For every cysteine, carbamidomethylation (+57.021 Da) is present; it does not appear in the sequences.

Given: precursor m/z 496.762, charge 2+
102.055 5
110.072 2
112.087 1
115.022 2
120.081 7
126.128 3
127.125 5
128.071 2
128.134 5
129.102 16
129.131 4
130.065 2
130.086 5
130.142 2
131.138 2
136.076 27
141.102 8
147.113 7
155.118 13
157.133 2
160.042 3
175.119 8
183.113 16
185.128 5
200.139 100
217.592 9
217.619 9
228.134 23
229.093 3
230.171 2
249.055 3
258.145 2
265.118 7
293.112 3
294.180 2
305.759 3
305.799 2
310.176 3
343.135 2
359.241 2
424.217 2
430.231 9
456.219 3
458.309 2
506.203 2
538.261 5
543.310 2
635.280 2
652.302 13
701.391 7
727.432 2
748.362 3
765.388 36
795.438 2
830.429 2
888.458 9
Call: NILNNNYK
Match confidence: 0.99
Matched intensity: 58% | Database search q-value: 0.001 | Organism: Homo sapiens | Measured neutral mass: 991.509 Da | Residues the ladder does not order: N1-I2
Peak annotations: [(147.113, "y1"), (310.176, "y2"), (424.217, "y3"), (538.261, "y4"), (652.302, "y5"), (765.388, "y6"), (228.134, "b2"), (129.102, "y1-H2O"), (130.086, "y1-NH3"), (635.280, "y5-NH3"), (748.362, "y6-NH3"), (200.139, "a2"), (229.093, "internal NN"), (343.135, "internal NNN"), (456.219, "internal LNNN"), (136.076, "immonium Y")]

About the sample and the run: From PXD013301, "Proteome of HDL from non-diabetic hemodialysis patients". Species sampled: Homo sapiens. The protein sample was treated with trypsin for digestion. Instrument | Q Exactive.